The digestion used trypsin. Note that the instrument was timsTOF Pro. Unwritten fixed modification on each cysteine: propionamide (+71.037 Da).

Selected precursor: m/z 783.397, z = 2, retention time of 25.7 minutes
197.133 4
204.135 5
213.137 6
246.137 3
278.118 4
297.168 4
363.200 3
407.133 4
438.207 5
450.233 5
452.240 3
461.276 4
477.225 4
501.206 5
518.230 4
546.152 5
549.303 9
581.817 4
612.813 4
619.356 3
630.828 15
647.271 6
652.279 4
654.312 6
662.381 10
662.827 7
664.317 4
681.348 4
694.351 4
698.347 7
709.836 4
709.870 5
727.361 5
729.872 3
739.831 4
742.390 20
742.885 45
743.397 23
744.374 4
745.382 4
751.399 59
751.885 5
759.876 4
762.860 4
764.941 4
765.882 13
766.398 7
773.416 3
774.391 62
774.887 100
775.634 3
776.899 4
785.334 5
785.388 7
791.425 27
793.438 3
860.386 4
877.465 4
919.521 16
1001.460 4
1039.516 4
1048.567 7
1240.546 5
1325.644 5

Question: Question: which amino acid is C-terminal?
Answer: Arginine, symbol R.

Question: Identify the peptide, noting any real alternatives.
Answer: QLEM[Oxidation]EKEIVSSTR
Match confidence: 0.99

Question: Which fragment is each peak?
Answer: 363.200 y3, 450.233 y4, 501.206 b4-NH3, 518.230 b4, 549.303 y5, 630.828 y11-CH4SO++, 647.271 b5, 654.312 y11-NH3++, 662.381 y6, 662.827 y11++, 751.399 precursor-CH4SO++, 773.416 y7-H2O, 774.391 precursor-H2O++, 774.887 precursor-NH3++, 791.425 y7, 919.521 y8, 1048.567 y9